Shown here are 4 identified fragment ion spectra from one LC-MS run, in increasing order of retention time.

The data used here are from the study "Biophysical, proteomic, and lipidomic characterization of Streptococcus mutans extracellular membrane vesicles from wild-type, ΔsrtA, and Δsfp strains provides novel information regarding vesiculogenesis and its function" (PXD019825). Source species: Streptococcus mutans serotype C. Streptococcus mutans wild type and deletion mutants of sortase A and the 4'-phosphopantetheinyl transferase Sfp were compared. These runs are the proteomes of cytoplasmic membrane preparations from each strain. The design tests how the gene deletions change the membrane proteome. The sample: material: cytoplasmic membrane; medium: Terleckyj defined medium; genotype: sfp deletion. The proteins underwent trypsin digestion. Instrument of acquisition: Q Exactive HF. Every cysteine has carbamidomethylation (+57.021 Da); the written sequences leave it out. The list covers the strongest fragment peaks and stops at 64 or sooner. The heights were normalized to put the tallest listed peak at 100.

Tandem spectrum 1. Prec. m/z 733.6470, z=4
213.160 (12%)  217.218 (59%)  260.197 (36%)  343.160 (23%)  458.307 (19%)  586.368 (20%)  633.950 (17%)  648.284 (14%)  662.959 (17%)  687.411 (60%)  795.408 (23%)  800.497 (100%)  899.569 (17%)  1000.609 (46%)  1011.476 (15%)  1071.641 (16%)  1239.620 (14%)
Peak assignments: 458.307: y4, 586.368: y5 +Q, 687.411: y6 +T, 800.497: y7 +L, 899.569: y8 +V, 1000.609: y9 +T, 1071.641: y10 +A, 213.160: b2 +LV, 343.160: internal-NDI
Hits:
* LVSEVASKTNDIAGDGTTTATVLTQAIVR - 90%
Monoisotopic mass: 2930.5560 Da
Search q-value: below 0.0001

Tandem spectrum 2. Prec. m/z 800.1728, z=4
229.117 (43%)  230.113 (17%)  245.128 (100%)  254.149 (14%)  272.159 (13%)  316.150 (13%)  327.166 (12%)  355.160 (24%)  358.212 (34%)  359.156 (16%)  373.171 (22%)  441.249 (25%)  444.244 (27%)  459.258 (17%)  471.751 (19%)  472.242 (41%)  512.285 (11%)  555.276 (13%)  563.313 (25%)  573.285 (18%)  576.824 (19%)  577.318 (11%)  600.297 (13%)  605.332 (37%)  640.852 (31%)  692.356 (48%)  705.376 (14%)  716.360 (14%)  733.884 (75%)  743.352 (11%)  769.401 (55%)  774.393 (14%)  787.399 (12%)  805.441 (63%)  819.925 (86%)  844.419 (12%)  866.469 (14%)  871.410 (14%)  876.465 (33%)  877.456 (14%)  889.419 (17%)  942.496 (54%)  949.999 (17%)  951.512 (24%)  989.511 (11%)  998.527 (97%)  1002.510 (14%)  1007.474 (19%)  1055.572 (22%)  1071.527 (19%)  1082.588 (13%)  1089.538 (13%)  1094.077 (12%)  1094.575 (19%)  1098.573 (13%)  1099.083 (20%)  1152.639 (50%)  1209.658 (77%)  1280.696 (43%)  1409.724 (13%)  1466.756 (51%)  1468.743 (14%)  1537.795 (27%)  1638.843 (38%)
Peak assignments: 563.313: y5, 692.356: y6 +E, 805.441: y7 +L, 942.496: y8 +H, 471.751: y8(2+), 1055.572: y9 +L, 1152.639: y10 +P, 576.824: y10(2+), 1209.658: y11 +G, 605.332: y11(2+), 1280.696: y12 +A, 640.852: y12(2+), 1409.724: y13 +E, 705.376: y13(2+), 1466.756: y14 +G, 733.884: y14(2+), 1537.795: y15 +A, 769.401: y15(2+), 1638.843: y16 +T, 819.925: y16(2+), 876.465: y17(2+) +I, 949.999: y18(2+) +F, 998.527: y19(2+) +P, 1098.573: y21(2+) +SL, 229.117: b2 +DL, 316.150: b3 +S, 373.171: b4 +G, 472.242: b5 +V, 573.285: b6 +T, 889.419: b9 +STQ, 1002.510: b10 +I, 1089.538: b11 +S, 245.128: y2-NH3, 358.212: y3-NH3, 989.511: y19-H2O(2+), 355.160: b4-H2O, 555.276: b6-H2O, 743.352: b8-H2O, 871.410: b9-H2O, 1071.527: b11-H2O, 444.244: a5, 230.113: internal-TQ, 359.156: internal-TAGE, 459.258: internal-PFIT, 1099.083: y21(2+) isotope
Hits:
* DLSGVTSTQISLPFITAGEAGPLHLETSLSR - 99%
Monoisotopic mass: 3196.6616 Da
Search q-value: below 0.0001

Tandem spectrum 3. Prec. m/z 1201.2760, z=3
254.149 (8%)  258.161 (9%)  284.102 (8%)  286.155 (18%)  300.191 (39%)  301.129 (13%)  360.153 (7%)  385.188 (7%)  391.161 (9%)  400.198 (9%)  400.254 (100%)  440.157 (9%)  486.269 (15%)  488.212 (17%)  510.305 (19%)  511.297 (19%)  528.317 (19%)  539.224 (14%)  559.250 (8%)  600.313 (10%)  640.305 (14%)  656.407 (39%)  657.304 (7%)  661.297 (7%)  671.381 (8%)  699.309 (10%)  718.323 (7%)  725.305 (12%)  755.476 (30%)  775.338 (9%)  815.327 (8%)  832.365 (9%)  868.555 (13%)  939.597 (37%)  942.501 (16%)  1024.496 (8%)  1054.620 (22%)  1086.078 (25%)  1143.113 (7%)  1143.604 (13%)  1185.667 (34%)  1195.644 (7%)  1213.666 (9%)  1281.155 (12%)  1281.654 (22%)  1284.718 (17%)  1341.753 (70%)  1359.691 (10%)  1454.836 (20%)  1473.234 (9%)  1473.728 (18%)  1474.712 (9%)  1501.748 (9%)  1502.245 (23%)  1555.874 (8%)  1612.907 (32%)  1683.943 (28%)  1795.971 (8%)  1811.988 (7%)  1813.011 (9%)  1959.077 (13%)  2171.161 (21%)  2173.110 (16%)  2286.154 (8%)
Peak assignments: 400.254: y4, 528.317: y5 +Q, 656.407: y6 +K, 755.476: y7 +V, 868.555: y8 +I, 939.597: y9 +A, 1054.620: y10 +D, 1185.667: y11 +M, 1284.718: y12 +V, 1341.753: y13 +G, 671.381: y13(2+), 1454.836: y14 +I, 1555.874: y15 +T, 1612.907: y16 +G, 1683.943: y17 +A, 1811.988: y18 +Q, 1959.077: y19 +F, 2171.161: y21 +PD, 1086.078: y21(2+), 1143.113: y22(2+) +N, 1281.155: y24(2+) +FE, 1473.234: y28(2+), 1501.748: y29(2+) +G, 300.191: b3 +TVV, 486.269: b4 +W, 600.313: b5 +N, 640.305: b6-NH3, 1024.496: b10-NH3, 254.149: internal-PGV, 258.161: internal-VW-CO, 286.155: internal-VW, 301.129: internal-WN, 360.153: internal-PDF, 385.188: internal-PMGV, 391.161: internal-FEN, 400.198: internal-VWN, 488.212: internal-FENP, 559.250: internal-PDFQA, 661.297: internal-PMGVFE, 1281.654: y24(2+) isotope, 1473.728: y28(2+) isotope, 1502.245: y29(2+) isotope
Hits:
* TVVWNGPMGVFENPDFQAGTIGVMDAIVKQPGVK - 99%
Monoisotopic mass: 3600.8109 Da
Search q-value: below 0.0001

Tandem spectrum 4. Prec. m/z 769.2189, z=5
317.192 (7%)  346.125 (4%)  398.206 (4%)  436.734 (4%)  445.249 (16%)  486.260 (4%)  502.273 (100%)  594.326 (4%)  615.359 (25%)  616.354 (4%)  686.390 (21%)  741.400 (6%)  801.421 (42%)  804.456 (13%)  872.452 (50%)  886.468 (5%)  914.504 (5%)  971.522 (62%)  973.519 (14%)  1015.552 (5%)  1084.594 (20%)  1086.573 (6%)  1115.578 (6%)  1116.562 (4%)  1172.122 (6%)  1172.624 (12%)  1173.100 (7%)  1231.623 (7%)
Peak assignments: 317.192: y3 +AAR, 445.249: y4 +Q, 502.273: y5 +G, 615.359: y6 +L, 686.390: y7 +A, 914.504: y9 +ID, 1015.552: y10 +T, 1231.623: y12 +DT, 886.468: y17(2+), 1115.578: y21(2+), 1172.122: y22(2+) +I, 801.421: b7, 872.452: b8 +A, 436.734: b8(2+), 971.522: b9 +V, 486.260: b9(2+), 1084.594: b10 +L, 741.400: b15-H2O(2+), 346.125: internal-TED, 1172.624: y22(2+) isotope
Hits:
* KAMLEDIAVLTGGTVITEDLGLELKDTTIDALGQAAR - 90%
Monoisotopic mass: 3841.0394 Da
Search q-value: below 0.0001